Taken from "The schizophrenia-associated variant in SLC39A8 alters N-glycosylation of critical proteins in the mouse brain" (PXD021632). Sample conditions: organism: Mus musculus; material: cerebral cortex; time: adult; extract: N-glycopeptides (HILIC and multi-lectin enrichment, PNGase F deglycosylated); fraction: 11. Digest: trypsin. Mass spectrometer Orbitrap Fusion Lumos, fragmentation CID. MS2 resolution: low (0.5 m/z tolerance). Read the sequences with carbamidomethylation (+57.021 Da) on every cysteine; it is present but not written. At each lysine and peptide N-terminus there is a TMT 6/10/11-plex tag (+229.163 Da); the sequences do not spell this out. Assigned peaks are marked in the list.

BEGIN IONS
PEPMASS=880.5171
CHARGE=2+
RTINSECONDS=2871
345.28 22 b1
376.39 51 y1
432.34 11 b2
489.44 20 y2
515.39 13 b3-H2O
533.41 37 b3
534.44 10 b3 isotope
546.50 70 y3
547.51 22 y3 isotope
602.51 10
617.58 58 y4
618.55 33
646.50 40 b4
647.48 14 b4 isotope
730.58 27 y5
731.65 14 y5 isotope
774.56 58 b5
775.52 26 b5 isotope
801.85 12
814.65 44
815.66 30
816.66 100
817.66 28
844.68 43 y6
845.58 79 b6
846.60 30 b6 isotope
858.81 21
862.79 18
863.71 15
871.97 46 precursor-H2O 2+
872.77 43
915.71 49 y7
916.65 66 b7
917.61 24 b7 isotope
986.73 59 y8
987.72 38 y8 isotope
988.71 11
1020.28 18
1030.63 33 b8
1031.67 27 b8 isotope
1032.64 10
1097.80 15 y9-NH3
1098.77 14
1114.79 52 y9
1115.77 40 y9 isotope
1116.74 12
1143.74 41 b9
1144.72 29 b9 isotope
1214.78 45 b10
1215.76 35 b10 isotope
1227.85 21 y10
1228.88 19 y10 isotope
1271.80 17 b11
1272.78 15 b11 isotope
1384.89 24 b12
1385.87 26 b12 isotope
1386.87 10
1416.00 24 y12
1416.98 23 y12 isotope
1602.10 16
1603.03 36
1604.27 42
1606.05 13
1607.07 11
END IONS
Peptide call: N[Deamidated]STIQAANLAGLK
Match confidence: 0.99
PTMs: deamidation on N1 | Formula: C71[13C]8H136N18[15N]2O24 | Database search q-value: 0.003 | Observed mass: 1759.020 Da | Order taken from the database: none